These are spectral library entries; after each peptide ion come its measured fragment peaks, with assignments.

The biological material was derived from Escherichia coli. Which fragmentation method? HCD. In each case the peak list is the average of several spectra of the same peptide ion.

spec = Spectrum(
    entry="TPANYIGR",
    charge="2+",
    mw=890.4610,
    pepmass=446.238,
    ms2=[
    (104.053, 14),
    (112.087, 8, "imm R-NH3"),
    (113.071, 17),
    (115.087, 15),
    (116.071, 7),
    (120.081, 18),
    (129.066, 9),
    (129.102, 54),
    (130.087, 15),
    (136.076, 17, "imm Y"),
    (141.102, 36, "PA-CO internal"),
    (143.081, 9),
    (143.118, 13),
    (147.113, 28),
    (155.081, 13),
    (155.118, 22),
    (157.134, 9),
    (158.092, 15, "y1-NH3"),
    (169.097, 23, "PA internal"),
    (171.113, 39, "a2"),
    (175.119, 52, "y1"),
    (186.088, 12, "AN internal"),
    (199.108, 19, "b2"),
    (200.103, 9),
    (232.140, 16, "y2"),
    (252.135, 8, "b3-H2O"),
    (260.197, 12),
    (270.145, 6, "b3"),
    (272.174, 7),
    (283.142, 9, "PAN internal"),
    (345.225, 22, "y3"),
    (395.714, 34, "y7²⁺"),
    (418.229, 24),
    (508.289, 26, "y4"),
    (513.314, 12),
    (605.304, 10, "y5-NH3"),
    (622.332, 73, "y5"),
    (676.343, 7, "y6-NH3"),
    (693.370, 100, "y6"),
    (790.421, 16, "y7")
]
)
Chance of being right: 0.99

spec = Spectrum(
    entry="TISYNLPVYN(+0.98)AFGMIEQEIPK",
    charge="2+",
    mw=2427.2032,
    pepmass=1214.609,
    ms2=[
    (169.134, 78),
    (175.119, 45),
    (181.097, 27),
    (183.113, 23),
    (183.149, 24),
    (187.144, 93, "a2"),
    (197.128, 66, "b2-H2O"),
    (199.108, 25),
    (199.180, 21),
    (200.139, 28),
    (201.123, 27),
    (215.139, 69, "b2"),
    (216.098, 17),
    (223.108, 81),
    (226.155, 21, "y2-H2O"),
    (227.103, 20),
    (227.176, 18),
    (228.134, 40),
    (233.093, 17),
    (240.098, 27),
    (244.093, 19),
    (244.165, 100, "y2"),
    (251.102, 50),
    (255.206, 17),
    (278.113, 47),
    (280.165, 17),
    (284.161, 48, "b3-H2O"),
    (294.181, 28),
    (302.174, 23, "b3"),
    (311.171, 46),
    (319.162, 23),
    (346.177, 21),
    (347.135, 20, "SYN-H2O internal"),
    (353.182, 17),
    (360.193, 23, "PVY internal"),
    (365.145, 61, "SYN internal"),
    (369.138, 17, "EQE-H2O internal"),
    (374.171, 17, "MIE internal"),
    (387.150, 18, "EQE internal"),
    (446.202, 18),
    (447.225, 20, "b4-H2O"),
    (448.175, 18),
    (486.292, 21, "y4"),
    (522.200, 25),
    (526.227, 24),
    (534.255, 19),
    (543.256, 17),
    (544.241, 27),
    (546.253, 18, "PVYN(+0.98)A internal"),
    (561.266, 41, "b5-H2O"),
    (562.257, 23, "b5-NH3"),
    (579.278, 20, "b5"),
    (674.352, 23, "b6-H2O"),
    (692.363, 23, "b6"),
    (743.396, 18, "y6"),
    (1021.429, 19),
    (1191.609, 18, "y10"),
    (1262.645, 38, "y11"),
    (1344.667, 23),
    (1377.669, 31, "y12"),
    (1380.611, 21),
    (1494.707, 19),
    (1540.744, 23, "y13"),
    (1736.855, 65, "y15")
]
)
Chance of being right: 0.99

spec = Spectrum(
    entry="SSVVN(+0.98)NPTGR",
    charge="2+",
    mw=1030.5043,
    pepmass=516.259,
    ms2=[
    (72.081, 100, "imm V"),
    (74.061, 3, "imm T"),
    (75.056, 4),
    (84.045, 4),
    (84.081, 12),
    (86.097, 27),
    (101.071, 4),
    (102.055, 5),
    (110.072, 24),
    (129.066, 6),
    (129.102, 23),
    (130.086, 5),
    (136.076, 8),
    (143.118, 5),
    (147.076, 10, "a2"),
    (147.113, 8),
    (155.093, 3),
    (157.061, 5, "b2-H2O"),
    (157.134, 3),
    (158.092, 3, "y1-NH3"),
    (159.113, 4, "SV-CO internal"),
    (166.061, 2),
    (169.061, 4),
    (171.113, 3),
    (171.149, 13, "VV-CO internal"),
    (175.071, 17, "b2"),
    (175.119, 12, "y1"),
    (186.087, 8),
    (187.108, 4, "SV internal"),
    (199.144, 6, "VV internal"),
    (212.103, 3, "NP internal"),
    (228.134, 5),
    (232.141, 3, "y2"),
    (240.098, 4),
    (256.129, 54, "b3-H2O"),
    (266.125, 3),
    (274.140, 24, "b3"),
    (329.146, 3, "VN(+0.98)N internal"),
    (345.219, 6, "a4"),
    (373.209, 3, "b4"),
    (379.693, 4, "y7²⁺"),
    (413.214, 4, "y4-NH3"),
    (430.241, 31, "y4"),
    (498.249, 4),
    (506.767, 10),
    (527.258, 3, "y5-NH3"),
    (544.284, 39, "y5"),
    (562.266, 2),
    (641.300, 3, "y6-H2O"),
    (642.287, 3, "y6-NH3"),
    (658.326, 17),
    (659.312, 56, "y6"),
    (661.333, 5),
    (732.339, 3),
    (740.368, 3, "y7-H2O"),
    (757.395, 14),
    (758.381, 41, "y7"),
    (765.388, 4),
    (774.418, 4),
    (847.390, 3),
    (856.464, 3),
    (857.450, 6, "y8"),
    (860.386, 4),
    (918.427, 3)
]
)
Chance of being right: 0.99

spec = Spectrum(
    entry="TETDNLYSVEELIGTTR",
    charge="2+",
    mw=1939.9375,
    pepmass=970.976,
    ms2=[
    (101.071, 10),
    (120.080, 14),
    (129.103, 12),
    (130.086, 12),
    (133.061, 11),
    (134.993, 12),
    (136.076, 14, "imm Y"),
    (146.451, 11),
    (151.666, 9),
    (175.119, 14, "y1"),
    (179.258, 9),
    (203.102, 11, "a2"),
    (210.025, 37),
    (216.040, 25),
    (216.065, 26),
    (231.098, 23, "b2"),
    (254.149, 8),
    (270.059, 8),
    (276.165, 8, "y2"),
    (303.431, 49),
    (303.465, 10),
    (331.126, 10, "TDN internal"),
    (417.222, 8),
    (434.233, 46, "y4"),
    (435.243, 10, "y4 13C"),
    (540.222, 10),
    (543.205, 12, "b5-H2O"),
    (544.192, 17, "b5-NH3"),
    (547.322, 17, "y5"),
    (639.262, 14),
    (656.280, 11, "b6-H2O"),
    (657.274, 18, "b6-NH3"),
    (660.404, 14, "y6"),
    (674.295, 25, "b6"),
    (734.380, 8),
    (772.331, 9),
    (789.441, 18, "y7"),
    (792.327, 11),
    (831.450, 15),
    (832.436, 19),
    (918.492, 44, "y8"),
    (945.542, 10),
    (962.511, 10),
    (962.971, 12),
    (1017.550, 29, "y9"),
    (1087.594, 14),
    (1104.589, 100, "y10"),
    (1249.614, 13, "y11-H2O"),
    (1267.663, 92, "y11"),
    (1380.734, 15, "y12"),
    (1494.761, 16, "y13")
]
)
Chance of being right: 0.99